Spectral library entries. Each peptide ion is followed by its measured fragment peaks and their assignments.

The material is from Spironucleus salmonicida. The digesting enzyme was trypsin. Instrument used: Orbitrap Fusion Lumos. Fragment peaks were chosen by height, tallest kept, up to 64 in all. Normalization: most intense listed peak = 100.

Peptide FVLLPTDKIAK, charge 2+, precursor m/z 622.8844
120.080 / 11 <F immonium>, 122.081 / 2, 129.102 / 1 <y1-H2O>, 143.668 / 1, 199.179 / 2 <int. LL-CO>, 219.148 / 28 <a2>,
227.174 / 3 <int. LL>, 244.126 / 2 <int. DK>, 247.143 / 48 <b2>, 299.813 / 2, 314.133 / 3 <int. PTD>, 315.204 / 3,
360.227 / 32 <b3>, 386.730 / 14 <y7++>, 442.227 / 11 <int. PTDK>, 459.327 / 9 <y4>, 495.638 / 2, 537.301 / 11,
555.311 / 21 <int. PTDKI>, 626.346 / 14 <int. PTDKIA>, 668.392 / 2, 675.399 / 3 <y6>, 754.442 / 6 <y7-H2O>, 772.452 / 100 <y7>,
773.521 / 2, 885.534 / 18 <y8>, 971.307 / 3, 971.411 / 3, 971.505 / 2, 998.621 / 24 <y9>,
1154.047 / 3
Confidence in the match: high, 99%

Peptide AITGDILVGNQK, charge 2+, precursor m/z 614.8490
129.102 / 10 <y1-H2O>, 157.133 / 63 <a2>, 274.102 / 26 <int. TGD>, 286.150 / 15, 446.234 / 88 <y4>, 494.267 / 23,
500.272 / 18, 545.301 / 69 <y5>, 620.968 / 18, 658.384 / 96 <y6>, 771.468 / 21 <y7>, 943.517 / 33 <y9>,
968.545 / 24, 968.664 / 57, 968.771 / 29, 968.857 / 23, 1044.565 / 100 <y10>, 1148.544 / 23
Confidence in the match: high, 99%

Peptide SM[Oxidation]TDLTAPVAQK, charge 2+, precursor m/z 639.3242
129.102 / 6 <y1-H2O>, 130.086 / 4 <y1-NH3>, 136.039 / 7, 147.112 / 8 <y1>, 154.050 / 34, 169.133 / 6 <int. PV-CO>,
171.076 / 4 <b2-CH4SO>, 173.128 / 4, 197.127 / 5 <int. PV>, 211.107 / 4, 218.047 / 6, 228.133 / 23,
235.073 / 43 <b2>, 258.144 / 8 <y2-NH3>, 275.170 / 8 <y2>, 330.163 / 5 <int. TDL>, 346.207 / 31 <y3>, 379.947 / 5,
396.222 / 7 <int. PVAQ>, 433.139 / 6 <b4-H2O>, 436.328 / 6, 446.333 / 10, 451.148 / 20 <b4>, 467.261 / 7,
476.195 / 6, 496.466 / 8, 497.803 / 7, 498.122 / 6, 498.782 / 8, 528.761 / 27,
530.997 / 23, 542.328 / 100 <y5>, 554.108 / 33, 557.440 / 28, 557.481 / 31, 557.723 / 23,
559.661 / 81, 563.887 / 60, 602.229 / 29, 603.398 / 22, 607.320 / 7 <precursor-CH4SO++>, 607.762 / 37,
610.245 / 9, 613.364 / 48 <y6>, 641.935 / 18, 688.092 / 7, 714.411 / 65 <y7>, 827.494 / 29 <y8>,
874.421 / 19, 888.133 / 7, 938.421 / 16, 942.523 / 41 <y9>, 973.039 / 6, 973.138 / 7,
987.507 / 9, 1043.569 / 72 <y10>, 1051.508 / 19
Confidence in the match: high, 99%

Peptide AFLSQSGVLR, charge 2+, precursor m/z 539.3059
120.080 / 19 <F immonium>, 122.081 / 12, 173.128 / 1 <int. LS-CO>, 175.118 / 6 <y1>, 191.117 / 30 <a2>, 201.122 / 2 <int. LS>,
216.097 / 1 <int. SQ>, 219.112 / 30 <b2>, 228.133 / 2, 233.164 / 2, 288.201 / 3 <y2>, 295.114 / 1,
299.060 / 3, 300.061 / 4, 301.057 / 5, 332.195 / 5 <b3>, 364.705 / 1 <y7-H2O++>, 395.130 / 1,
417.033 / 1, 421.246 / 2 <y8-H2O++>, 430.254 / 1 <y8++>, 444.291 / 7 <y4>, 494.780 / 3 <y9-H2O++>, 496.455 / 2,
531.323 / 25 <y5>, 629.366 / 1, 641.366 / 1 <y6-H2O>, 642.355 / 3 <y6-NH3>, 659.380 / 27 <y6>, 711.377 / 1,
728.400 / 6 <y7-H2O>, 729.389 / 4 <y7-NH3>, 746.412 / 100 <y7>, 776.429 / 1, 841.484 / 5 <y8-H2O>, 848.477 / 4,
859.495 / 63 <y8>, 973.016 / 3
Confidence in the match: high, 99%

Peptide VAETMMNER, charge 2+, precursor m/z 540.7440
122.081 / 13, 129.102 / 13, 130.086 / 3, 143.118 / 27 <a2>, 147.112 / 3, 171.113 / 27 <b2>,
175.118 / 11 <y1>, 201.086 / 5 <int. AE>, 203.102 / 3, 223.154 / 4, 234.144 / 6, 274.118 / 4,
281.975 / 3, 304.161 / 4 <y2>, 326.116 / 5, 383.191 / 3 <b4-H2O>, 387.203 / 4, 399.170 / 4,
418.203 / 21 <y3>, 428.286 / 4, 531.305 / 12, 549.244 / 48 <y4>, 558.286 / 12, 562.328 / 17,
675.413 / 6, 680.282 / 46 <y5>, 781.331 / 89 <y6>, 788.491 / 4, 819.420 / 12, 821.372 / 4,
830.420 / 6, 863.460 / 5, 892.361 / 21 <y7-H2O>, 910.374 / 100 <y7>, 970.987 / 5, 971.121 / 4,
971.218 / 6, 971.307 / 4, 981.410 / 65 <y8>, 983.405 / 5
Confidence in the match: high, 99%

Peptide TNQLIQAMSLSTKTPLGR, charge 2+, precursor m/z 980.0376
133.597 / 7, 216.097 / 10 <b2>, 252.433 / 8, 344.155 / 71 <b3>, 442.275 / 45 <y4>, 457.239 / 68 <b4>,
543.325 / 19 <y5>, 570.324 / 31 <b5>, 772.465 / 14 <y7>, 859.500 / 17 <y8>, 878.571 / 17, 973.489 / 13,
973.595 / 18, 973.691 / 18, 1059.611 / 64 <y10>, 1190.655 / 48 <y11>, 1191.657 / 49 <y11 isotope>, 1261.692 / 77 <y12>,
1389.752 / 100 <y13>, 1502.834 / 54 <y14>, 1582.467 / 15, 1582.672 / 18
Confidence in the match: high, 99%